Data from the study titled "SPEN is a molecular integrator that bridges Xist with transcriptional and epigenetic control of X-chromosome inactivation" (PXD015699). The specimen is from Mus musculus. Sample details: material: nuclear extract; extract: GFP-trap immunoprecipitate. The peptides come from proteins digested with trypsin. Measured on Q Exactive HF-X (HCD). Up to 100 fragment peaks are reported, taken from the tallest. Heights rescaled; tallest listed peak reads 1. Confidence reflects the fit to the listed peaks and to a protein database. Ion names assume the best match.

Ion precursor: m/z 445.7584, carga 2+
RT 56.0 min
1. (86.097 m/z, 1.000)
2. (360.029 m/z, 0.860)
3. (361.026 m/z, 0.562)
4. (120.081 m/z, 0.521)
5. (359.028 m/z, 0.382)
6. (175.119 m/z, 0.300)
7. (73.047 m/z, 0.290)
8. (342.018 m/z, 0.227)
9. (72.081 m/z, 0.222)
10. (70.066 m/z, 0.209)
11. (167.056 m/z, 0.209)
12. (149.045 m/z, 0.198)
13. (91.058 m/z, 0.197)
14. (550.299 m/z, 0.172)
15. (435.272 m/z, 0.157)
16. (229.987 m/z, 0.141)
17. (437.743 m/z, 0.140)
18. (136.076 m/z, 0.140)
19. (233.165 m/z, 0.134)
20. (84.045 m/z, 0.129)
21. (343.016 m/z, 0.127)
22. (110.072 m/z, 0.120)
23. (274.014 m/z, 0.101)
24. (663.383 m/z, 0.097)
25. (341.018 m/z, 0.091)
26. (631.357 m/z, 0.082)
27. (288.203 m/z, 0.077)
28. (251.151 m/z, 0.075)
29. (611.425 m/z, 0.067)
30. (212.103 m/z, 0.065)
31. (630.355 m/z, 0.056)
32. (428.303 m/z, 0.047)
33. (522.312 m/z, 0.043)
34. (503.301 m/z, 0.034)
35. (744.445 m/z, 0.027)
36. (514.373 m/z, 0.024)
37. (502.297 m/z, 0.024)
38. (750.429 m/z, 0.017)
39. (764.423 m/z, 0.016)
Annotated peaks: imm. L/I 86.097 | imm. F 120.081 | y1 175.119 | y4 550.299 | y3 435.272 | y5 663.383 | y2 288.203
Assignment: NLLDFLR (0.98)
Chemical formula: C41H67N11O11; Theoretical neutral mass: 889.5022 Da; Error: +0.1 ppm; Matched intensity: 31%; Backbone bonds with an ion: 5 of 6; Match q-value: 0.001; Measured neutral mass: 889.502 Da; Order not fixed by the main ion series: N1-L2